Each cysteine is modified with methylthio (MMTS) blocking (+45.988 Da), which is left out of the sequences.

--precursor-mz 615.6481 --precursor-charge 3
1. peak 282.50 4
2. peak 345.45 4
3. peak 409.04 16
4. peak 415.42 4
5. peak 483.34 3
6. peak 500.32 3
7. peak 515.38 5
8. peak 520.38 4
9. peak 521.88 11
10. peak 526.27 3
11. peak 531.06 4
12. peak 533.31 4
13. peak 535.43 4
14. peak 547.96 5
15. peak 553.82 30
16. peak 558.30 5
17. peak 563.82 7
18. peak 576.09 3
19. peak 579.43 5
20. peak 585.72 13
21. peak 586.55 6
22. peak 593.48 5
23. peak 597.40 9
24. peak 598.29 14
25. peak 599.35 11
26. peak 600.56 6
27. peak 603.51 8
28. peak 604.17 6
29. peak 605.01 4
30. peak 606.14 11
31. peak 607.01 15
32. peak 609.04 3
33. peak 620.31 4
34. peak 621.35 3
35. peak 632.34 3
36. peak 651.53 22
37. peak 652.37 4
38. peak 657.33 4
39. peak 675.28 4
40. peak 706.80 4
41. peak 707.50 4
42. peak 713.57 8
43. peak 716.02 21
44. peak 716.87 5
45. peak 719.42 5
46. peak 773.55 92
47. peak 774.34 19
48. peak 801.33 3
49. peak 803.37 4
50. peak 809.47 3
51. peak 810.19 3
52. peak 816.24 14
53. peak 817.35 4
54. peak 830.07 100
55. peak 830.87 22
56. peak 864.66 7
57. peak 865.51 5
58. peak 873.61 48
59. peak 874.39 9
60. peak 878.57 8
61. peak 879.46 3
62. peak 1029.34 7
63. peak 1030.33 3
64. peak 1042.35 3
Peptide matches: {"VSIDEMKPEPVSSTPTK": "very high"}
Modified residues: none
Chemical formula: C79H133N19O29S
Calculated monoisotopic mass: 1843.9237 Da
Precursor mass error: -0.7 ppm
Explained intensity: 59%
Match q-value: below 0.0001
Protein: Small ribosomal subunit protein RACK1 (BEMITA_LOCUS9236, A0A9P0AFK3)
Residues: 267-283
Taxon: Bemisia tabaci
Observed mass: 1843.922 Da
Residues whose order the peaks leave open: P8-E9, S13-K17
Fragment matches:
1. peak 282.50 4 [?]
2. peak 345.45 4 [?]
3. peak 409.04 16 [y8++]
4. peak 415.42 4 [?]
5. peak 483.34 3 [?]
6. peak 500.32 3 [?]
7. peak 515.38 5 [?]
8. peak 520.38 4 [?]
9. peak 521.88 11 [y10++]
10. peak 526.27 3 [b5-H2O]
11. peak 531.06 4 [?]
12. peak 533.31 4 [y5]
13. peak 535.43 4 [?]
14. peak 547.96 5 [?]
15. peak 553.82 30 [y15+++]
16. peak 558.30 5 [?]
17. peak 563.82 7 [b10++]
18. peak 576.09 3 [?]
19. peak 579.43 5 [?]
20. peak 585.72 13 [y11++]
21. peak 586.55 6 [?]
22. peak 593.48 5 [?]
23. peak 597.40 9 [?]
24. peak 598.29 14 [?]
25. peak 599.35 11 [?]
26. peak 600.56 6 [?]
27. peak 603.51 8 [?]
28. peak 604.17 6 [?]
29. peak 605.01 4 [?]
30. peak 606.14 11 [?]
31. peak 607.01 15 [?]
32. peak 609.04 3 [?]
33. peak 620.31 4 [y6]
34. peak 621.35 3 [?]
35. peak 632.34 3 [?]
36. peak 651.53 22 [y12++]
37. peak 652.37 4 [?]
38. peak 657.33 4 [?]
39. peak 675.28 4 [b6]
40. peak 706.80 4 [?]
41. peak 707.50 4 [?]
42. peak 713.57 8 [?]
43. peak 716.02 21 [y13++]
44. peak 716.87 5 [?]
45. peak 719.42 5 [y7]
46. peak 773.55 92 [y14++]
47. peak 774.34 19 [?]
48. peak 801.33 3 [?]
49. peak 803.37 4 [b7]
50. peak 809.47 3 [?]
51. peak 810.19 3 [?]
52. peak 816.24 14 [y8]
53. peak 817.35 4 [y8 13C]
54. peak 830.07 100 [y15++]
55. peak 830.87 22 [?]
56. peak 864.66 7 [?]
57. peak 865.51 5 [?]
58. peak 873.61 48 [y16++]
59. peak 874.39 9 [?]
60. peak 878.57 8 [?]
61. peak 879.46 3 [?]
62. peak 1029.34 7 [?]
63. peak 1030.33 3 [?]
64. peak 1042.35 3 [?]

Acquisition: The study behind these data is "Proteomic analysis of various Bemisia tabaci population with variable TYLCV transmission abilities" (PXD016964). Sampled organism(s): Bemisia tabaci. The sample: material: whole adult insects; medium: cotton seedlings. Proteolytic enzyme: trypsin. Acquisition was done on LTQ Orbitrap Velos. Expect fragment mass errors of up to 0.5 m/z.